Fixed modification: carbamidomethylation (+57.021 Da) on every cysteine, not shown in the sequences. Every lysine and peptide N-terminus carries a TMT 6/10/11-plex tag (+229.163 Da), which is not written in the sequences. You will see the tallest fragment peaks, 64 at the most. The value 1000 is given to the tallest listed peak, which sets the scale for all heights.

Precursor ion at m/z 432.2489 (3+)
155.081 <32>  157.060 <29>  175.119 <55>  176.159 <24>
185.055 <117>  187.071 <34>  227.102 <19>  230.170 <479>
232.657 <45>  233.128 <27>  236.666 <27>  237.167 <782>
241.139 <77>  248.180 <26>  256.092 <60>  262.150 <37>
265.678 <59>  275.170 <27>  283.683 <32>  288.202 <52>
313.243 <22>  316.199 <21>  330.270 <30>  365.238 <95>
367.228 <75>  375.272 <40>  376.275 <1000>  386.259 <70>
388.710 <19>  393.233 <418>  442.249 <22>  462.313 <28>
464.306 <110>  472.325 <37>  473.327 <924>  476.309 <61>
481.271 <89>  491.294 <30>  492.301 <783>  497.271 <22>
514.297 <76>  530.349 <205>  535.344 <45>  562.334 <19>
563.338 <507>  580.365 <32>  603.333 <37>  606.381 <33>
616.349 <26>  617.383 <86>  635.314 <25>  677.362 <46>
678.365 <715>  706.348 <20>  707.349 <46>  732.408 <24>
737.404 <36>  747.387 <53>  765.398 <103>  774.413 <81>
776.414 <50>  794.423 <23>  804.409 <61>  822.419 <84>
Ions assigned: y1 = 376.275, y2 = 473.327, y2^2 = 237.167, y3 = 530.349, y3^2 = 265.678, y4 = 617.383, y5 = 732.408, b1 = 393.233, b2 = 492.301, b3 = 563.338, b4 = 678.365, b5 = 765.398, b6 = 822.419, b5-18 = 747.387, b6-18 = 804.409, a1 = 365.238, a2 = 464.306, a3 = 535.344, a5 = 737.404, a6 = 794.423, int(GP) = 155.081, int(AD) = 187.071, whole tag = 230.170
Plausible peptides: {"YVADSGPK": 0.99}
Modified residues: only the fixed ones; Molecular formula: C53[13C]8H97N11[15N]2O17; Calculated monoisotopic mass: 1293.7334 Da; Error: -6.6 ppm; Backbone bonds with an ion: 7 of 7; Protein match: Glutathione S-transferase-like protein (CTHT_0020140, G0S391); Protein positions: 77-84

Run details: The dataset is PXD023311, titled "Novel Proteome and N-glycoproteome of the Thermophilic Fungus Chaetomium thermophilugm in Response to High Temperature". Taxonomy: Thermochaetoides thermophila. Sample conditions: strain: CGMCC 3.17990; material: mycelium; medium: CCM medium; time: 3 days growth; temperature: 30, 50 and 55 °C mixed in one TMT set; fraction: 1. Peptides were generated by digestion with trypsin. Fragmentation: HCD; instrument: Q Exactive Plus.